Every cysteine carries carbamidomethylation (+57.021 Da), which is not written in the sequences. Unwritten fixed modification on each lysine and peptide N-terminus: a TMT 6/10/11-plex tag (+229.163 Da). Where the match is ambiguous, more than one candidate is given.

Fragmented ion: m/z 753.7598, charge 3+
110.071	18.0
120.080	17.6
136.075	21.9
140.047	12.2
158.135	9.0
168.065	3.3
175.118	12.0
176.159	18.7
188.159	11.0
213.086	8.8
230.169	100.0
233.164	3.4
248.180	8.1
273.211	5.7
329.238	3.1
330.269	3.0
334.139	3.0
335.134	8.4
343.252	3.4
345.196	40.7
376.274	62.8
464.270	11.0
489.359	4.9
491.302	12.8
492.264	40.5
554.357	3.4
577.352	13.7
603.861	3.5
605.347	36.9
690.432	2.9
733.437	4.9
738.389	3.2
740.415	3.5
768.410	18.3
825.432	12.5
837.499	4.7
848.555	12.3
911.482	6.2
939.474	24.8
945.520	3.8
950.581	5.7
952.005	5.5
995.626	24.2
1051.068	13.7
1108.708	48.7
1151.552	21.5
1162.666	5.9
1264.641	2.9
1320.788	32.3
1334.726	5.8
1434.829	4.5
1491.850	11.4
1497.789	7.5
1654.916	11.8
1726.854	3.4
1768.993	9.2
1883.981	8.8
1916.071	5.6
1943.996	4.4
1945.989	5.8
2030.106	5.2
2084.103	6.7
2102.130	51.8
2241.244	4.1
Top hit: DFIYGNPDIFKDK
Confidence: confident, 99%
Other possibilities: none close
PTMs: only the fixed ones; Calculated mass: 2258.2556 Da; Error: +0.9 ppm; Intensity explained: 70%; Protein match: type I protein arginine methyltransferase (NEMVEDRAFT_v1g176908, A7RER6); Protein positions: 248-260; Protein's organism: Nematostella vectensis
What each peak is:
  376.27 y(1)
  491.30 y(2)
  848.56 y(3)
  995.63 y(4)
  1108.71 y(5)
  1320.79 y(7)
  1434.83 y(8)
  1491.85 y(9)
  1654.92 y(10)
  345.20 b(1)
  492.26 b(2)
  605.35 b(3)
  768.41 b(4)
  825.43 b(5)
  939.47 b(6)
  1151.55 b(8)
  1264.64 b(9)
  1883.98 b(12)
  603.86 y(6)-NH3^2
  464.27 a(2)
  577.35 a(3)
  740.42 a(4)
  911.48 a(6)
  213.09 int. PD
  335.13 int. YGN
  733.44 int. DIFK
  945.52 int. PDIFKD
  120.08 immonium F
  136.08 immonium Y
  230.17 intact tag

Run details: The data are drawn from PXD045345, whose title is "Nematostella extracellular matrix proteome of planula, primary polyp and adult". The sample was taken from Nematostella vectensis. Cleaved with trypsin. Acquisition was done on Q Exactive.